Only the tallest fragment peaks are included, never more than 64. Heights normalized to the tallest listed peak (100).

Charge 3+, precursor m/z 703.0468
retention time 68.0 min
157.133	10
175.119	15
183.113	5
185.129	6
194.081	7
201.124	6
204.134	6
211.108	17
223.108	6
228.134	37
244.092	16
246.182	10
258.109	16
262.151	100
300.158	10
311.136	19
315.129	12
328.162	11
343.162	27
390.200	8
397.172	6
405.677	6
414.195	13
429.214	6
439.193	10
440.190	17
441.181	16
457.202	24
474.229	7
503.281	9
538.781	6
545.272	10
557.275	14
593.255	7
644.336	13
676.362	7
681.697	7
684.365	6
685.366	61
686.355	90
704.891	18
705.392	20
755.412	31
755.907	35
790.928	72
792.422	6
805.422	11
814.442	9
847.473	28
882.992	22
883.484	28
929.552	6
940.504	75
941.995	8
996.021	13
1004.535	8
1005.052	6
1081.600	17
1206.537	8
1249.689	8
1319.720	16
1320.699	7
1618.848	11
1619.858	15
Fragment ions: 262.151 y2, 940.504 y19 2+, 790.928 y16 2+, 228.134 b2, 755.907 y15 2+ iso1, 755.412 y15 2+, 847.473 y17 2+, 343.162 b3, 457.202 y4-NH3, 882.992 y18 2+, 705.392 y14 2+ iso1, 704.891 y14 2+, 211.108 b2-NH3, 1081.600 y11, 244.092 QD internal, 175.119 y1, 414.195 b4, 996.021 y20-NH3 2+, 644.336 y6, 315.129 QDA internal, 300.158 DAL internal, 545.272 y5, 157.133 AL-CO internal, 814.442 y8, 1004.535 y20 2+, 474.229 y4, 185.129 AL internal, 397.172 b4-NH3
Suggested sequence: VQDALATGNRPAVGIVAPDSR, firm
Chemical formula: C89H151N29O30
Intensity explained: 58%
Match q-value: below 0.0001
Order taken from the database: G8-R10, P11-V13, G14-I15, P18-D19

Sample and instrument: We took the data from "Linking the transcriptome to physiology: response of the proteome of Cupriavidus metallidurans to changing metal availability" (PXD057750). The sample was prepared from Cupriavidus metallidurans CH34. Sample conditions: medium: Tris-buffered mineral salt medium with sodium gluconate. Protease for the digest: trypsin. The spectra come from Orbitrap Exploris 480, and fragmentation was by HCD.